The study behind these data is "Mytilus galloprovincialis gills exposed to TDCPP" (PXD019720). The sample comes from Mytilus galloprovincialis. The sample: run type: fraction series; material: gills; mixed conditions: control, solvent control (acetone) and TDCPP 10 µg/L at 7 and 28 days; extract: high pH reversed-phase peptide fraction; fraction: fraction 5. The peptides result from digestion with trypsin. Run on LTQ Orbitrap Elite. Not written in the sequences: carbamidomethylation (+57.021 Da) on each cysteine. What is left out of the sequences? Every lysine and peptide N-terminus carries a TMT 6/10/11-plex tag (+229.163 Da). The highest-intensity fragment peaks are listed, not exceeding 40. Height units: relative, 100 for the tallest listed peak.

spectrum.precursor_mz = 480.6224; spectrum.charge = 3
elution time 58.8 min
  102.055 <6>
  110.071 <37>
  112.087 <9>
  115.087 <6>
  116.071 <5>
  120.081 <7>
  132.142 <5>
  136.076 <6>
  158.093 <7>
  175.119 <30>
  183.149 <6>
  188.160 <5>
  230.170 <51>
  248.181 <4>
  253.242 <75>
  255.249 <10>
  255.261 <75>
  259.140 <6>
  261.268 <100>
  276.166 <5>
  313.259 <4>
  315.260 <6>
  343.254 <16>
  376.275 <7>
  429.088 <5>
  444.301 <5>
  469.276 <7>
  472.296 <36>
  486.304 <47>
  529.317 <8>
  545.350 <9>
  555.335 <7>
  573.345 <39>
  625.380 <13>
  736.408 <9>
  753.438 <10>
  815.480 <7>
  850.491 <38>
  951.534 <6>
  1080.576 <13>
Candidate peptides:
- LETPQRPITR (99%)
Modifications: only the fixed ones | Error: -0.4 ppm | Share of listed intensity explained: 49% | Bonds covered: 6 of 9 | From protein: Uncharacterized protein (MGAL_10B031123, A0A8B6G7P5) | Species: Mytilus galloprovincialis | Order taken from the database: P4-R6, P7-I8
Peak labels:
- 102.055: immonium E
- 112.087: immonium R-NH3
- 158.093: y1-NH3
- 175.119: y1
- 230.170: intact tag
- 259.140: y2-NH3
- 276.166: y2
- 315.260: a1
- 343.254: b1
- 444.301: a2
- 469.276: y4-NH3
- 472.296: b2
- 486.304: y4
- 545.350: a3
- 555.335: b3-H2O
- 573.345: b3
- 625.380: y5-NH3
- 753.438: y6-NH3
- 850.491: y7-NH3
- 951.534: y8-NH3
- 1080.576: y9-NH3